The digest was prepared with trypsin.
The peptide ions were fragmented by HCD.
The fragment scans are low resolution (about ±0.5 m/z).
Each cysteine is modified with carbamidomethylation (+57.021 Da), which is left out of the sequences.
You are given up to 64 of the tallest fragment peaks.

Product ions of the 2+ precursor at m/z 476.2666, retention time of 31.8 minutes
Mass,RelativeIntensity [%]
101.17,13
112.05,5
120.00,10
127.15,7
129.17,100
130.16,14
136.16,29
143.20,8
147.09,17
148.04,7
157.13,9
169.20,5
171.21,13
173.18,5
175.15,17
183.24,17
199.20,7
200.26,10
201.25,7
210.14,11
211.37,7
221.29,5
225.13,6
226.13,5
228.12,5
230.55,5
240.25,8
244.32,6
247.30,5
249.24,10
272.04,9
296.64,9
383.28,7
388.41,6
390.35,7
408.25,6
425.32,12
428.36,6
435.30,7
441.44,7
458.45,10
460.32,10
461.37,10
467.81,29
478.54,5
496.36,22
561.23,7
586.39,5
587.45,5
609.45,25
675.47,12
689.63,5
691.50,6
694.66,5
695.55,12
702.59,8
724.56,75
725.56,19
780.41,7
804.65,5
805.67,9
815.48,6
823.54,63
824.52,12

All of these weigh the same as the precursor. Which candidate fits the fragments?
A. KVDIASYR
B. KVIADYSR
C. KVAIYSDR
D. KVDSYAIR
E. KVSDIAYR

The answer is A. Match counts for b and y ions: 7 for A, 5 for B, 4 for C, 5 for D and 5 for E.

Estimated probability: 0.99
Assignments:
101.17,a1
136.16,imm. Y
157.13,y1-H2O
175.15,y1
200.26,a2
228.12,b2
408.25,y3-NH3
425.32,y3
428.36,a4
496.36,y4
609.45,y5
724.56,y6
725.56,y6 iso1
823.54,y7
824.52,y7 iso1